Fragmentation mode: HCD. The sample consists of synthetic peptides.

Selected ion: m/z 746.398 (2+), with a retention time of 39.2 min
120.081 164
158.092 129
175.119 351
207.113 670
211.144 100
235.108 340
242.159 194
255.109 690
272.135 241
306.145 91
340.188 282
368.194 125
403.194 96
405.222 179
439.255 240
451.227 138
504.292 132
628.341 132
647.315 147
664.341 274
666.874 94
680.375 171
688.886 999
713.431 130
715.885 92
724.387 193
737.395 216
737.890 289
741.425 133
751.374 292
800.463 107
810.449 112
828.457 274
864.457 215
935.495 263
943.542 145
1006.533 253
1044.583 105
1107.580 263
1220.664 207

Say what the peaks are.
y(1) (175.119), y(6) (664.341), y(7) (751.374), y(8) (864.457), y(9) (935.495), y(10) (1006.533), y(11) (1107.580), y(12) (1220.664), y(13)++ (688.886), b(2) (272.135), b(6) (628.341), b(7) (741.425), b(8) (828.457), y(1)-NH3 (158.092), y(4)-NH3 (403.194), y(6)-NH3 (647.315), y(13)-NH3++ (680.375), b(2)-NH3 (255.109), b(3)-NH3 (368.194), b(8)-H2O (810.449), a(7) (713.431), a(8) (800.463), prec-H2O++ (737.395), prec-NH3++ (737.890), internal FS-CO (207.113), internal FS (235.108), imm(F) (120.081)

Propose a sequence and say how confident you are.
* DRLTAALSPFSGTR | 99%

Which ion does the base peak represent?
m/z 688.886 is identified as y(13)++, representing the last 13 residues (RLTAALSPFSGTR), charge 2+.

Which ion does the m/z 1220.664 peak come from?
The ion y(12) gives the peak at m/z 1220.664; it corresponds to the last 12 residues (LTAALSPFSGTR), charge 1+.

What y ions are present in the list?
y1, y6, y7, y8, y9, y10, y11, y12 and y13.